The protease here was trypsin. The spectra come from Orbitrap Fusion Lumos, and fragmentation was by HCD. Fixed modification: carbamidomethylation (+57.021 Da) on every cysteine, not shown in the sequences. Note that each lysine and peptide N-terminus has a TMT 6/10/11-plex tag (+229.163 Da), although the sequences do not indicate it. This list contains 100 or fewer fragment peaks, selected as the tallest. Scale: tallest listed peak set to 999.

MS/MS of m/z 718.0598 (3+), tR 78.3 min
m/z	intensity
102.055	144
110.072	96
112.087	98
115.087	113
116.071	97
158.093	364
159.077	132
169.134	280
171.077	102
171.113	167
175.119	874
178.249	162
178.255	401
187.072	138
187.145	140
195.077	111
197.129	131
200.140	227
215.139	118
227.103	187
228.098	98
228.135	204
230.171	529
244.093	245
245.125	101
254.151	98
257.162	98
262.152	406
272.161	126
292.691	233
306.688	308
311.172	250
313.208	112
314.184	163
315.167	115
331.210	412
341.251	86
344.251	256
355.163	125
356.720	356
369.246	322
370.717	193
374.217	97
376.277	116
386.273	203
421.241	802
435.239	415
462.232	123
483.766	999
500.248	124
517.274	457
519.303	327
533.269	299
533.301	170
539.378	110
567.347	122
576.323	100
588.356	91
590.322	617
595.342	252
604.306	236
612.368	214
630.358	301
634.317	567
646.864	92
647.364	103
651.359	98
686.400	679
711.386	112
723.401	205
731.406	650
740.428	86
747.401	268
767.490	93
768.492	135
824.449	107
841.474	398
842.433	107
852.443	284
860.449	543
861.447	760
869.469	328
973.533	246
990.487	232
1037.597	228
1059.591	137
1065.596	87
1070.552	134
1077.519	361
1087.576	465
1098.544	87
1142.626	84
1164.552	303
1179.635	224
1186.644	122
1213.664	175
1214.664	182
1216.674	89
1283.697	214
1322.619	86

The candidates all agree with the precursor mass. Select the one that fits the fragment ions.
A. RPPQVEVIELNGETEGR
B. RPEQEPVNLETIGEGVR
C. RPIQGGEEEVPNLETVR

B, RPEQEPVNLETIGEGVR.

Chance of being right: 99%
Fragment ions:
102.055: imm. E
112.087: imm. R-NH3
158.093: y1-NH3+
159.077: int. GE-CO
169.134: int. PV-CO
171.113: int. IG
175.119: y1+
187.072: int. GE
187.145: int. TI-CO
197.129: int. PV
200.140: int. NL-CO
215.139: int. TI
227.103: int. PE
228.135: int. NL
230.171: tag ion
244.093: int. GEG
254.151: int. TIG-H2O
257.162: y2-NH3+
272.161: int. TIG
306.688: b3++
311.172: int. PVN
314.184: y3-NH3+
331.210: y3+
355.163: int. PEQ
370.717: b4++
386.273: b1+
435.239: b5++
483.766: b6++
500.248: y5-NH3+
517.274: y5+
533.301: b7++
590.322: b8++
595.342: b3-NH3+
612.368: b3+
630.358: y6+
646.864: b9++
647.364: b9++ isotope
711.386: b10++
723.401: b4-NH3+
731.406: y7+
740.428: b4+
841.474: a5+
842.433: y8-H2O+
852.443: b5-NH3+
860.449: y8+
869.469: b5+
973.533: y9+
1037.597: a7+
1065.596: b7+
1070.552: y10-NH3+
1087.576: y10+
1179.635: b8+
1186.644: y11+
1283.697: y12+